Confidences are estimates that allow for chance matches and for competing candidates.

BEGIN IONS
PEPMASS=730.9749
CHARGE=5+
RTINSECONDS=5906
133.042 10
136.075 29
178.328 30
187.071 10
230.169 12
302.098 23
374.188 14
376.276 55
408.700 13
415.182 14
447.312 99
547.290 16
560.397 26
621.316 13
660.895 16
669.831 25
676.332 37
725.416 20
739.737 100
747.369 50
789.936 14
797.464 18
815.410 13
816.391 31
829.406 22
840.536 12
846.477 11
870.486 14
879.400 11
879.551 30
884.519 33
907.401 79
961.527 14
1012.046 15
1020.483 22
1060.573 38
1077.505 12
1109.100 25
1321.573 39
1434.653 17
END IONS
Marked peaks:
y1 +K[TMT6plex] 376.276
y2 +A 447.312
y3 +L 560.397
y6 +GVY 879.551
y10(2+) 660.895
y11(2+) +E 725.416
y12(2+) +E 789.936
y13(2+) +L 846.477
y15(2+) +TE 961.527
y16(2+) +T 1012.046
y17(2+) +P 1060.573
y18(2+) +P 1109.100
y18(3+) 739.737
b2 +[TMT6plex]-WM 547.290
b3 +E 676.332
b4 +A 747.369
b5 +C[Carbamidomethyl] 907.401
b6 +L 1020.483
b7 +G 1077.505
b9 +ED 1321.573
b10 +L 1434.653
a5 879.400
internal GE 187.071
internal GED 302.098
internal LGED 415.182
imm. C(cam) 133.042
imm. Y 136.075
whole tag 230.169
Shortlist:
  [TMT6plex]-WMEAC[Carbamidomethyl]LGEDLPPTTELEEGLRN[Deamidated]GVYLAK[TMT6plex] [0.95]
PTMs: a TMT 6/10/11-plex tag on the N-terminus, carbamidomethylation on C5, deamidation on N22 and a TMT 6/10/11-plex tag on K28
Precursor mass error: -0.9 ppm
Backbone bonds with an ion: 19 of 27
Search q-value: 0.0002
Taxon: Homo sapiens

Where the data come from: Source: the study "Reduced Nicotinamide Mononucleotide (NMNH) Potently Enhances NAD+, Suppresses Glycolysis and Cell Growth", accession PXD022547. organism=Homo sapiens. Recorded for this sample: material: cultured cells. Proteins were subjected to digestion with trypsin. Instrument: Orbitrap Fusion Lumos, HCD.